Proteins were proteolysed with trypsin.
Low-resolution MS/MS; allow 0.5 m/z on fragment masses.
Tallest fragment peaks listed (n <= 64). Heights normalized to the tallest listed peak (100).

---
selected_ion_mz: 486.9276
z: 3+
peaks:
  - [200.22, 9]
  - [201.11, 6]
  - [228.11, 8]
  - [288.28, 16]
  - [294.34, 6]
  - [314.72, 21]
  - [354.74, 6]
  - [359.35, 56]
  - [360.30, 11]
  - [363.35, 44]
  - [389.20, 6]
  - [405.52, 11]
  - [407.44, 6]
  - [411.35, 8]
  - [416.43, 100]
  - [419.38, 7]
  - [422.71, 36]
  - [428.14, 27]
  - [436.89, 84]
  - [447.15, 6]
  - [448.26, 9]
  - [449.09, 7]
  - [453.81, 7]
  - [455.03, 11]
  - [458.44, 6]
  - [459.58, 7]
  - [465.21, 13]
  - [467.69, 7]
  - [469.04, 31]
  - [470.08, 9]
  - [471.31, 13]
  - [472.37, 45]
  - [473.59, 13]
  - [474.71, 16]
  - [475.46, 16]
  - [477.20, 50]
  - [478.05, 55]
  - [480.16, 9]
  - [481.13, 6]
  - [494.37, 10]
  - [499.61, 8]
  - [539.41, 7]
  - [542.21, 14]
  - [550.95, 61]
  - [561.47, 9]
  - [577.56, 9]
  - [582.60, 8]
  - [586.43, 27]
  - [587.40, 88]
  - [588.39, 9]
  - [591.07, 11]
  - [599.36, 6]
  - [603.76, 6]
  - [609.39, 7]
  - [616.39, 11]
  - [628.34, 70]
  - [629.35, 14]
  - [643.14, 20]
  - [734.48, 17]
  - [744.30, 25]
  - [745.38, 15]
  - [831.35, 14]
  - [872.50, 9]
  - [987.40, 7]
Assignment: VRENEPFDIALR [99%]
Modified residues: none | Formula: C64H103N19O20 | Mass error: -1.2 ppm | Matched intensity: 58% | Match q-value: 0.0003 | Observed mass: 1457.761 Da | Residues whose order the peaks leave open: V1-E5
Peak annotations:
  416.43 y7^2+
  587.40 y5
  436.89 b7^2+
  628.34 b5
  550.95 b9^2+
  359.35 y3
  472.37 y4
  363.35 b6^2+
  586.43 b10^2+
  314.72 b5^2+
  643.14 b11^2+
  734.48 y6
  288.28 y2
  629.35 b5 13C
  471.31 a4
  360.30 y3 13C
  494.37 b8^2+
  872.50 b7
  588.39 y5 13C
  577.56 b10-H2O^2+
  987.40 b8
  407.44 y7-H2O^2+
  294.34 y5^2+